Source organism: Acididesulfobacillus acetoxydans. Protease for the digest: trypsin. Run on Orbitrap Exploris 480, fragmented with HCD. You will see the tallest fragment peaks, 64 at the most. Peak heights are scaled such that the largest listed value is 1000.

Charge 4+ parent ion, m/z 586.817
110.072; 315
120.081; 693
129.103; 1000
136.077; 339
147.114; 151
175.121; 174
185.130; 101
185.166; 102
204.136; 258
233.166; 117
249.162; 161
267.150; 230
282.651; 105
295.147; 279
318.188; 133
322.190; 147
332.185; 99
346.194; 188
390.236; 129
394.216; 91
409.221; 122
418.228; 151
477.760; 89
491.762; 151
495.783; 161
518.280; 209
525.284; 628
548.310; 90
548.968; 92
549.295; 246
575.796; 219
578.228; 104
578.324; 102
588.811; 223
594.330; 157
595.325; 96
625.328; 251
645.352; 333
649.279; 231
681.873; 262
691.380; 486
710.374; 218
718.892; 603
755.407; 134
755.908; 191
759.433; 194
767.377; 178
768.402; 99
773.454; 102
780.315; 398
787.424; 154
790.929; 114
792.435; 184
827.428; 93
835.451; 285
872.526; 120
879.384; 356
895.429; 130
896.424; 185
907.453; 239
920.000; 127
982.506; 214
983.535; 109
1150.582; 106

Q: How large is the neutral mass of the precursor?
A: It comes to 2343.239 Da, via (m/z − 1.00728) × 4.

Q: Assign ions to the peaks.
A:
y1 +K 147.114
y2 +G 204.136
y4 +SV 390.236
y6 +GF 594.330
y7 +P 691.380
y7²⁺ 346.194
y8 +T 792.435
y9 +D 907.453
y10²⁺ +K 518.280
y11 +D 1150.582
y11²⁺ 575.796
y12²⁺ +V 625.328
y13²⁺ +L 681.873
y14²⁺ +F 755.407
y15²⁺ +A 790.929
y21³⁺ 710.374
b6²⁺ 282.651
b7²⁺ +V 332.185
b9 +TA 835.451
b9²⁺ 418.228
b10 +F 982.506
b10²⁺ 491.762
b11²⁺ +L 548.310
b16²⁺ 827.428
y1-H2O 129.103
b7-H2O 645.352
b9-H2O²⁺ 409.221
b15-NH3²⁺ 768.402
H immonium 110.072
F immonium 120.081
y14²⁺ 13C 755.908

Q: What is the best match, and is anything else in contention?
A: SKGPHGVTAFLVDKDTPGFSVGK, near certain